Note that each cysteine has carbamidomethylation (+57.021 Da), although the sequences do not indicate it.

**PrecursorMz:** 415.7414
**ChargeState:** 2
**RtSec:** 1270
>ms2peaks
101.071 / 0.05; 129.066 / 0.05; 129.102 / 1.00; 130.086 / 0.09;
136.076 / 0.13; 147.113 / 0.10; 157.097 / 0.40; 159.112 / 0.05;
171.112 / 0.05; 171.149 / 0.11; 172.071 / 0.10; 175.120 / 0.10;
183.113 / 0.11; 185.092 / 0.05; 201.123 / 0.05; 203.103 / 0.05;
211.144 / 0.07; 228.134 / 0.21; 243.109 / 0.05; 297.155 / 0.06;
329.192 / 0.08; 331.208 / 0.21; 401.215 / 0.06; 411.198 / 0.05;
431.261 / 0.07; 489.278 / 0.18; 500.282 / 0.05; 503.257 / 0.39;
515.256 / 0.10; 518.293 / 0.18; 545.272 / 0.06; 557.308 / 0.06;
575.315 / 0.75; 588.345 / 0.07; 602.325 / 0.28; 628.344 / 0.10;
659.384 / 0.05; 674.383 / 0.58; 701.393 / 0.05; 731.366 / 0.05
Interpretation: GVVGSGGGIK
P(correct): 99%
Other possibilities: none found
Mods: none
Molecular formula: C35H63N11O12
Monoisotopic mass: 829.4658 Da
Error: +3.0 ppm
Matched intensity: 55%
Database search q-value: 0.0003
Protein's organism: Marchantia polymorpha
Measured neutral mass: 829.468 Da
Order not shown by the fragments: G1-V2, G6-I9
Assigned peaks: {"129.10": "a(2)", "130.09": "y(1)-NH3", "147.11": "y(1)", "157.10": "b(2)", "171.11": "internal GI", "172.07": "internal GGG", "431.26": "y(5)", "500.28": "y(6)-H2O", "518.29": "y(6)", "557.31": "y(7)-H2O", "575.32": "y(7)", "674.38": "y(8)"}
Probably co-isolated: GAVVGDGVR [z=2] - b(2) 129.07, y(1) 175.12, b(3) 228.13, y(3) 331.21, y(5) 503.26, y(6) 602.33, y(7) 701.39

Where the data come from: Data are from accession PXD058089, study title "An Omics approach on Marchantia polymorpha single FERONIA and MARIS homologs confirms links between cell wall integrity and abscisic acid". Sample from Marchantia polymorpha. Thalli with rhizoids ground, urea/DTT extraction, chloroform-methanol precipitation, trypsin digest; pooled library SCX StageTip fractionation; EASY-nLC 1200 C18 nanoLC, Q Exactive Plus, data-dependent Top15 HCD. Experimental condition: run type: fraction series; material: thallus with rhizoids; pooled conditions: Tak-1, Tak-2, Mpfer-1, Mpmri-1; extract: strong cation exchange fractionation; fraction: SCX fraction 6. Digestion protease: trypsin. Instrument used: Q Exactive Plus. Fragmentation used: HCD.